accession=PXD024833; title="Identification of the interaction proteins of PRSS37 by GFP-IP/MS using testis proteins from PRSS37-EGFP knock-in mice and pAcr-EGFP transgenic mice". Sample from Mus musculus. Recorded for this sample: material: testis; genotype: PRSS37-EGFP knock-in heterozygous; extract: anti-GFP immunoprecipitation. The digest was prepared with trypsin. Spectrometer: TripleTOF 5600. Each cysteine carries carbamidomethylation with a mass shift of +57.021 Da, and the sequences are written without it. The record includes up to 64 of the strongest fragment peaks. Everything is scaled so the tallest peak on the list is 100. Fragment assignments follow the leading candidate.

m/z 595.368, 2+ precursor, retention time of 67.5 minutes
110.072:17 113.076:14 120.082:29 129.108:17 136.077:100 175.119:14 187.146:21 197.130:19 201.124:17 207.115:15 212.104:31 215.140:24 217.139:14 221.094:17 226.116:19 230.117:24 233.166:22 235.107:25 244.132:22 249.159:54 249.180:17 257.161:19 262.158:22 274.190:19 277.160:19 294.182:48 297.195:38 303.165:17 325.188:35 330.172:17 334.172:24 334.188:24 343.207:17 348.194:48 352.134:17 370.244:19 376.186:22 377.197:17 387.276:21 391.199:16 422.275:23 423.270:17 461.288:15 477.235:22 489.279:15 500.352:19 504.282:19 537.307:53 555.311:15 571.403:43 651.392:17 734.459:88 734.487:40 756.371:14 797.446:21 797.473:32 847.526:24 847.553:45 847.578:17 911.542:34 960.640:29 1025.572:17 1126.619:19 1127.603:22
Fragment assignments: 175.119 = y1 | 274.190 = y2 | 387.276 = y3 | 500.352 = y4 | 571.403 = y5 | 734.459 = y6 | 847.553 = y7 | 960.640 = y8 | 230.117 = b3 | 343.207 = b4 | 257.161 = y2-NH3 | 370.244 = y3-NH3 | 212.104 = b3-H2O | 325.188 = b4-H2O | 348.194 = internal-LYA | 136.077 = Y immonium
Top hit: GATLLYALLVR [99%]
Chemical formula: C56H96N14O14 | Theoretical neutral mass: 1188.7230 Da | Share of listed intensity explained: 35% | Bond coverage: 8 of 10 | From protein: Neuralized-like protein 4 (Neurl4, Q5NCX5) | Protein positions: 1551-1561 | Taxon: Mus musculus | Residues whose order the peaks leave open: G1-T3